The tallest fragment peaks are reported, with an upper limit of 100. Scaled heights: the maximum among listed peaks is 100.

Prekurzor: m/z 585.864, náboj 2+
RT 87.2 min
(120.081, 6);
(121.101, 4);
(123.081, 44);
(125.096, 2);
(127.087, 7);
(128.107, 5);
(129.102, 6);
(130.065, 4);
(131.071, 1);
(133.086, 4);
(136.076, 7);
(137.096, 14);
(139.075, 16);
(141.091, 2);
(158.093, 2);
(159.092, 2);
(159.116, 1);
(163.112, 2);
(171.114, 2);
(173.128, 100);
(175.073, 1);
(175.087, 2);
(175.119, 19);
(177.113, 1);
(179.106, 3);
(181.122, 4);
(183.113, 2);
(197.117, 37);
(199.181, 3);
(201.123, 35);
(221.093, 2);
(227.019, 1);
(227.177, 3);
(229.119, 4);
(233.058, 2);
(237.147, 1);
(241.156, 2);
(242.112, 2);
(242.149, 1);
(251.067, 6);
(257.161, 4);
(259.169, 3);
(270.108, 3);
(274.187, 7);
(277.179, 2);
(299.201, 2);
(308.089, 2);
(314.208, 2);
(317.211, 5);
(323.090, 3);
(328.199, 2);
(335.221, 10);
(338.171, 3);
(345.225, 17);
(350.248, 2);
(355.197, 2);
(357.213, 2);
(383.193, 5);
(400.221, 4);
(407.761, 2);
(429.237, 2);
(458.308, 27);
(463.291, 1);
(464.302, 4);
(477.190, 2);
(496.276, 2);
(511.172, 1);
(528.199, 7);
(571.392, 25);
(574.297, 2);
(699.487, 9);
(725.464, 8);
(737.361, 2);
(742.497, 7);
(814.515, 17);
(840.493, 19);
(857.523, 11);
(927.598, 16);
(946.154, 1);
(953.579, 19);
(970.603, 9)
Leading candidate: SILDK(+43.01)LLAVR
P(correct): 0.85
Runners-up: anything else 0.15
Theoretical neutral mass: 1169.7132 Da; Matched intensity: 52%; Bond coverage: 8 of 9; Protein: JAB1/MPN/MOV34 metalloenzyme domain-containing protein (PTSG_10589, F2URT1); Protein positions: 145-154; Taxon: Salpingoeca rosetta; Observed mass: 1169.713 Da; Residues the ladder does not order: S1-I2
Peaks accounted for: 158.093 is y1-NH3+ | 171.114 is internal-AV | 173.128 is a2+ | 175.119 is y1+ | 183.113 is b2-H2O+ | 199.181 is internal-IL-CO | 201.123 is b2+ | 227.177 is internal-IL | 229.119 is internal-LD | 257.161 is y2-NH3+ | 274.187 is y2+ | 314.208 is b3+ | 328.199 is y3-NH3+ | 345.225 is y3+ | 357.213 is b6++ | 400.221 is internal-LDK(+43.01) | 429.237 is b4+ | 458.308 is y4+ | 571.392 is y5+ | 725.464 is y6-NH3+ | 742.497 is y6+ | 840.493 is y7-NH3+ | 857.523 is y7+ | 953.579 is y8-NH3+ | 970.603 is y8+

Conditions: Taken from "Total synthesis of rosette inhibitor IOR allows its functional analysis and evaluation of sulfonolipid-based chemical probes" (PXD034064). Peptides were generated by digestion with trypsin.